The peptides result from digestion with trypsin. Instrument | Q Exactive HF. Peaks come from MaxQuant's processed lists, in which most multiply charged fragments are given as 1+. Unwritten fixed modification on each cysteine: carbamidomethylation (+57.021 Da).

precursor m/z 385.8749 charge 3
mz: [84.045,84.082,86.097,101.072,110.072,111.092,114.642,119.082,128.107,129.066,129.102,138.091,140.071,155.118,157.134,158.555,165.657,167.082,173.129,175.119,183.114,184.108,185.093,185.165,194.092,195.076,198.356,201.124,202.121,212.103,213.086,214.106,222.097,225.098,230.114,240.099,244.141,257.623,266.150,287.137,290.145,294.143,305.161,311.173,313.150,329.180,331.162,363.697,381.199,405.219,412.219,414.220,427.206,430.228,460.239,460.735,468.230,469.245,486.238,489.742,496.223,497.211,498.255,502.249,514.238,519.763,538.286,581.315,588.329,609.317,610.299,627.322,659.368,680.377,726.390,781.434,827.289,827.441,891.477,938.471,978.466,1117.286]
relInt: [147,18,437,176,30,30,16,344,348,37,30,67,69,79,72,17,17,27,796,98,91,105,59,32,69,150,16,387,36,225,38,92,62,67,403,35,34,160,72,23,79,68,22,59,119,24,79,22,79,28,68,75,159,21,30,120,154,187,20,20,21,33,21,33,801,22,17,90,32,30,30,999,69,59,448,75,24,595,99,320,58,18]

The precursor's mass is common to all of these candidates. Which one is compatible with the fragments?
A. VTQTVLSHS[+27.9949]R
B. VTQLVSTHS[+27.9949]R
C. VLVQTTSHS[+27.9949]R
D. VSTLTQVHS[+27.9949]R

A, namely VTQTVLSHS[+27.9949]R. How many b and y ions match? 14 for A, 8 for B, 6 for C and 4 for D.

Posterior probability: 90%
Annotated peaks: immonium Q-NH3 84.045, immonium L/I 86.097, immonium Q 101.072, immonium H 110.072, a2 173.129, y1 175.119, b2-H2O 183.114, b2 201.124, internal-TQ-CO 202.121, internal-TQ-H2O 212.103, y3(2+) 214.106, internal-SH 225.098, internal-TQ 230.114, y4(2+) 257.623, y2 290.145, y5-H2O(2+) 305.161, b3-H2O 311.173, internal-TQT-H2O 313.150, b3 329.180, internal-TQT 331.162, y6(2+) 363.697, y7-H2O(2+) 405.219, b4-H2O 412.219, y7(2+) 414.220, y3 427.206, b4 430.228, y8-H2O(2+) 469.245, y4-H2O 496.223, y4-NH3 497.211, y4 514.238, y9-H2O(2+) 519.763, y5-H2O 609.317, y5-NH3 610.299, y5 627.322, y6 726.390, y7 827.441, y8-NH3 938.471